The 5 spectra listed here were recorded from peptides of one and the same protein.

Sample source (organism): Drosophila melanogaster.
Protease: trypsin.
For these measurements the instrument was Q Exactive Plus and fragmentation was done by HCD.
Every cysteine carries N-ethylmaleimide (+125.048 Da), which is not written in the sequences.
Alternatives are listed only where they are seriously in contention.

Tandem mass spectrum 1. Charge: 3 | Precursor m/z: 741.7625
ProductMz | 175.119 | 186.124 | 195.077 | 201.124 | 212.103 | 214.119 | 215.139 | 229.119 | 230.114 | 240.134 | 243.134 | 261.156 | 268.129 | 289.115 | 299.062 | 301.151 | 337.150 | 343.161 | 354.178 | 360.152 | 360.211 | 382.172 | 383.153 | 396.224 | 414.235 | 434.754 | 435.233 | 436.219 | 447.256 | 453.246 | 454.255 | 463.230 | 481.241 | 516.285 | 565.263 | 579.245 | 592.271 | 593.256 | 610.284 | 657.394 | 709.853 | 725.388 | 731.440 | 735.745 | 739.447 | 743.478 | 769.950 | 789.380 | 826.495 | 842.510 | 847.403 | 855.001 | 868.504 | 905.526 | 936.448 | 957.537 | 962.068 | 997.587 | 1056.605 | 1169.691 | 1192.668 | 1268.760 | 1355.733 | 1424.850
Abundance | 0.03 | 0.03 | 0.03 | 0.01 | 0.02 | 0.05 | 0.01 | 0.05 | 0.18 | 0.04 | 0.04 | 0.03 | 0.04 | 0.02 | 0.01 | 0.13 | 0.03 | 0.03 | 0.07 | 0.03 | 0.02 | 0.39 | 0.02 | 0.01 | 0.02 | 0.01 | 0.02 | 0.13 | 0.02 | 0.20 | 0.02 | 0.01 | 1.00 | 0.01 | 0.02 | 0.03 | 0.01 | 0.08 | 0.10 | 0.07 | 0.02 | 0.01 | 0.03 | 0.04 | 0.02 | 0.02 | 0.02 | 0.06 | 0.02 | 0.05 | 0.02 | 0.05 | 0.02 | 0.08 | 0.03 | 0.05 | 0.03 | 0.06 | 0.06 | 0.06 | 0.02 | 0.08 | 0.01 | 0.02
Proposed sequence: TQALTGLNGVVIVDGKPISVNK [0.99]
Explained peaks:
  212.103 b2-H2O
  230.114 b2
  261.156 y2
  301.151 b3
  396.224 b4-H2O
  414.235 b4
  447.256 y4
  657.394 y6
  769.950 y15++
  826.495 y16++
  842.510 y8
  855.001 y17++
  905.526 y18++
  957.537 y9
  962.068 y19++
  997.587 y20++
  1056.605 y10
  1169.691 y11
  1268.760 y12
  1424.850 y14

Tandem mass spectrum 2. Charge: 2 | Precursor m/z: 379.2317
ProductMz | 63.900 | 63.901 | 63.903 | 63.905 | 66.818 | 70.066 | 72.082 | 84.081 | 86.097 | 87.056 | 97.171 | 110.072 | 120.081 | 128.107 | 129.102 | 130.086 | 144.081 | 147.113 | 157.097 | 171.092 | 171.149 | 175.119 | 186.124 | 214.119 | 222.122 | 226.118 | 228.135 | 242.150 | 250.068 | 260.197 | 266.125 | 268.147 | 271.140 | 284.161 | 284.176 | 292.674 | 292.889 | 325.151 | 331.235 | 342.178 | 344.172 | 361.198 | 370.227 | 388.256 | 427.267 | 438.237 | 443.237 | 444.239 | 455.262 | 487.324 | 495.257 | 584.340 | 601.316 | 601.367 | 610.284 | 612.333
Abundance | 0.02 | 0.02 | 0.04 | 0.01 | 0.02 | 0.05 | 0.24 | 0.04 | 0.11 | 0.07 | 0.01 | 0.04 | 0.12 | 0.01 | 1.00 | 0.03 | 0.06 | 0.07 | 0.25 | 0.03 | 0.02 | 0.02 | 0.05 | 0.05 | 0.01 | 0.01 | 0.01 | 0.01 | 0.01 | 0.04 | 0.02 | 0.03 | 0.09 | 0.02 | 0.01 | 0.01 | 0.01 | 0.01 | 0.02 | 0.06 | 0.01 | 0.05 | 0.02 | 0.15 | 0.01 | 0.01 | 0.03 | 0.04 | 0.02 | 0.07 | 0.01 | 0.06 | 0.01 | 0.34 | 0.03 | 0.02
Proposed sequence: GVNVGALK [0.99]
Explained peaks:
  72.082 imm(V)
  84.081 imm(K-NH3)
  86.097 imm(L/I)
  87.056 imm(N)
  129.102 a2
  130.086 y1-NH3
  147.113 y1
  157.097 b2
  186.124 VN-CO internal
  214.119 VN internal
  228.135 VGA internal
  242.150 GAL internal
  260.197 y2
  271.140 b3
  292.674 y6-NH3++
  331.235 y3
  342.178 NVGA internal
  370.227 p-H2O++
  388.256 y4
  487.324 y5
  584.340 y6-NH3
  601.367 y6

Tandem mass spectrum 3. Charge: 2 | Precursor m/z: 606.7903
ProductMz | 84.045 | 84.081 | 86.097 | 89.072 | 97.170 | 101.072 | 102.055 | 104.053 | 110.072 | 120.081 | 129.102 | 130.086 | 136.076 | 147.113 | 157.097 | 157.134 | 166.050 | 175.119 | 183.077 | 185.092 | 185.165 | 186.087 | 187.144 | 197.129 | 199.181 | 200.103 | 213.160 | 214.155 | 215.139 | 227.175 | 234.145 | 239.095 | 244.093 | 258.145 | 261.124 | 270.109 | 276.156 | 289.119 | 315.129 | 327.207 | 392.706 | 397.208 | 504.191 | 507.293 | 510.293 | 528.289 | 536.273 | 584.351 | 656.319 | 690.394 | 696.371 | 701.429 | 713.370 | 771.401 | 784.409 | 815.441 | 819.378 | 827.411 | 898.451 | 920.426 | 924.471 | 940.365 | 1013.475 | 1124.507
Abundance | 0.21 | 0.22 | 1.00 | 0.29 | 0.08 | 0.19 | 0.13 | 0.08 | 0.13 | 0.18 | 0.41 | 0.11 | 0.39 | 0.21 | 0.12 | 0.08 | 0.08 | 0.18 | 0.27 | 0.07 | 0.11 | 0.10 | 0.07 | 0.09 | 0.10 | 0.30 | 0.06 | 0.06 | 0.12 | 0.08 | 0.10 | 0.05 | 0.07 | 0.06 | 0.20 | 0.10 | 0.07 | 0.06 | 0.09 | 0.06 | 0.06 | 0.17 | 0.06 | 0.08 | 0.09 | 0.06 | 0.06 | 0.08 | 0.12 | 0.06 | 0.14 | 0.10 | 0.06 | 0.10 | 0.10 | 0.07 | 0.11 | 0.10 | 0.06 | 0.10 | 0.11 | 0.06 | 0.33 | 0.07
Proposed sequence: AQDAMWIYSK [0.99]
Explained peaks:
  84.045 imm(Q-NH3)
  84.081 imm(K-NH3)
  86.097 imm(L/I)
  101.072 imm(Q)
  104.053 imm(M)
  129.102 y1-H2O
  130.086 y1-NH3
  136.076 imm(Y)
  147.113 y1
  183.077 b2-NH3
  200.103 b2
  234.145 y2
  244.093 QD internal
  315.129 b3
  397.208 y3
  504.191 DAMW internal
  510.293 y4
  696.371 y5
  827.411 y6
  898.451 y7
  1013.475 y8
  1124.507 y9-NH3

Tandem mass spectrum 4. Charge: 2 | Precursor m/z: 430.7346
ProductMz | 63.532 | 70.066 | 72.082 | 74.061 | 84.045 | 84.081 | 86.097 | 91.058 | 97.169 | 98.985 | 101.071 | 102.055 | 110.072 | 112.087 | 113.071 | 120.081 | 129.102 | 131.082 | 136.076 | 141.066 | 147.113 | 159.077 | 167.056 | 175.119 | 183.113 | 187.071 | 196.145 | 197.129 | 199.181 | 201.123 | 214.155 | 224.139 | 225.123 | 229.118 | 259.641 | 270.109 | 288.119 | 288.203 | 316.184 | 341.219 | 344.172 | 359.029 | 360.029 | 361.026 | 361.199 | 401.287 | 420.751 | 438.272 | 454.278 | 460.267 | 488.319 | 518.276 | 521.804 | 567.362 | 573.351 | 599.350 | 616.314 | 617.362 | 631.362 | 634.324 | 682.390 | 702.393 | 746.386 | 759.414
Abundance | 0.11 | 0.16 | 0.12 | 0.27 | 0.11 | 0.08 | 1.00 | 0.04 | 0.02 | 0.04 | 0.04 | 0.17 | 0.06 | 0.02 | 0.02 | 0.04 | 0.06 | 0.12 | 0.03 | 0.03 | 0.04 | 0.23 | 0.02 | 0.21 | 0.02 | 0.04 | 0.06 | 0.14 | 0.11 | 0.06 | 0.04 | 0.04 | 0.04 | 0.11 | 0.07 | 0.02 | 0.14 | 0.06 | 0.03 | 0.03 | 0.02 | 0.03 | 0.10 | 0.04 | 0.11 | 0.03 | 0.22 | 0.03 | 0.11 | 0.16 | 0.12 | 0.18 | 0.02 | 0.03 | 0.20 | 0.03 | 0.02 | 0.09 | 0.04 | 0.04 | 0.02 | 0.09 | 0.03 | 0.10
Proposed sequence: TGELVWR [0.99]
Explained peaks:
  72.082 imm(V)
  74.061 a1
  84.045 imm(E-H2O)
  86.097 imm(L/I)
  102.055 imm(E)
  112.087 imm(R-NH3)
  131.082 a2
  141.066 b2-H2O
  159.077 b2
  175.119 y1
  187.071 GE internal
  270.109 b3-H2O
  288.119 b3
  344.172 y2-NH3
  361.199 y2
  460.267 y3
  573.351 y4
  702.393 y5
  759.414 y6

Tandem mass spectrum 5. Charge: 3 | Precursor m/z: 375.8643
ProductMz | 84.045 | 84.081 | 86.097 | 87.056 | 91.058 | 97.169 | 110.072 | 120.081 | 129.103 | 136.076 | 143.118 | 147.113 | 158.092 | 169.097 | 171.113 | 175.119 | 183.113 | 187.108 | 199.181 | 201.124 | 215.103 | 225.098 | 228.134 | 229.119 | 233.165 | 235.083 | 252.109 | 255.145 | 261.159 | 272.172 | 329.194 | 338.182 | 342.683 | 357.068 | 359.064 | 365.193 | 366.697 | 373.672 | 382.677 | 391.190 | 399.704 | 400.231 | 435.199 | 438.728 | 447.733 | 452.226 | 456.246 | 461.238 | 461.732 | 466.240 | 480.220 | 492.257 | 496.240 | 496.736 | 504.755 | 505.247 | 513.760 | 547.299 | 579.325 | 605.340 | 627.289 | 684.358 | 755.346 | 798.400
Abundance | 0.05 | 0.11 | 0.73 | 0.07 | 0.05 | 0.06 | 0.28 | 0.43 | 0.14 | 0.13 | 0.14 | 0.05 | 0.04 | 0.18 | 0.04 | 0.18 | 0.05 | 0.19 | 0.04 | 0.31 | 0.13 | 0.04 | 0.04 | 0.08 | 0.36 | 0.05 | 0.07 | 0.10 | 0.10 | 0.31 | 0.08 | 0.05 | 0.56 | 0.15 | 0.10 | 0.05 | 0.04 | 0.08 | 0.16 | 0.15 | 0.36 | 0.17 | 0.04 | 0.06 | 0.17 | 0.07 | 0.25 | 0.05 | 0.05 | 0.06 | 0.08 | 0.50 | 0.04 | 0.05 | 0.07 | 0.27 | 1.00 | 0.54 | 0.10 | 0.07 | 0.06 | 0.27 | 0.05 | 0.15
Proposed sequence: VDLNHFQPR [0.99]
Explained peaks:
  84.045 imm(Q-NH3)
  86.097 imm(L/I)
  87.056 imm(N)
  110.072 imm(H)
  120.081 imm(F)
  158.092 y1-NH3
  175.119 y1
  187.108 a2
  201.124 DL-CO internal
  215.103 b2
  228.134 LN internal
  229.119 DL internal
  252.109 NH internal
  255.145 y2-NH3
  272.172 y2
  342.683 y5++
  365.193 LNH internal
  391.190 y6-NH3++
  399.704 y6++
  400.231 y3
  447.733 y7-NH3++
  456.246 y7++
  480.220 DLNH internal
  504.755 y8-H2O++
  505.247 y8-NH3++
  513.760 y8++
  547.299 y4
  684.358 y5
  798.400 y6

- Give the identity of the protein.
  ER membrane protein complex subunit 1 (EMC1, Q9VHY6).

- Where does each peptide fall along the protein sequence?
  GVNVGALK (34-41), VDLNHFQPR (45-53), TGELVWR (70-76), AQDAMWIYSK (150-159), TQALTGLNGVVIVDGKPISVNK (242-263).

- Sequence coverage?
  56 of 915 residues, which is 6%.